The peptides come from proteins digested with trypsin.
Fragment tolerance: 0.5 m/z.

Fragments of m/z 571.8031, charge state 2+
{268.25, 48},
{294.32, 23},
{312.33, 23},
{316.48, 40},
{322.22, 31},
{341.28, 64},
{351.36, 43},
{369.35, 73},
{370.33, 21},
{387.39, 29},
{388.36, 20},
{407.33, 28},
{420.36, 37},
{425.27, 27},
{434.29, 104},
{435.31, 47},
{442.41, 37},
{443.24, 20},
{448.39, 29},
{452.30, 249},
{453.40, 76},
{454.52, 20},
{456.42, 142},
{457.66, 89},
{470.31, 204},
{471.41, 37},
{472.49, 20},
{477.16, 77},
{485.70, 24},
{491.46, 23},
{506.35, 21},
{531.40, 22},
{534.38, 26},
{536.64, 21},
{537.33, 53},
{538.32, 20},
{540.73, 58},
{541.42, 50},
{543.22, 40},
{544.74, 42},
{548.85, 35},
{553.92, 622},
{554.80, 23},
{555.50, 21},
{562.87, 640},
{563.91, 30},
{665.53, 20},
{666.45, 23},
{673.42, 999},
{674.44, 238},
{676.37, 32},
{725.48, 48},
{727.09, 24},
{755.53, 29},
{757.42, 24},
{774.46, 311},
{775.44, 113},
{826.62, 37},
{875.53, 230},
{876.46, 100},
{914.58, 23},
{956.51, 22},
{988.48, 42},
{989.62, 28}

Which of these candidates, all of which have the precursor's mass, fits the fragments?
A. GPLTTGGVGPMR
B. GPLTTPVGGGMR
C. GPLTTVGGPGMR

B, GPLTTPVGGGMR.

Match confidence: 99%
Fragment matches: 268.25 (b3+), 341.28 (a4+), 351.36 (b4-H2O+), 369.35 (b4+), 370.33 (b4+ isotope), 420.36 (y4+), 442.41 (a5+), 452.30 (b5-H2O+), 453.40 (b5-H2O+ isotope), 470.31 (b5+), 471.41 (b5+ isotope), 562.87 (precursor-H2O++), 666.45 (b7+), 673.42 (y7+), 674.44 (y7+ isotope), 757.42 (y8-NH3+), 774.46 (y8+), 775.44 (y8+ isotope), 875.53 (y9+), 876.46 (y9+ isotope)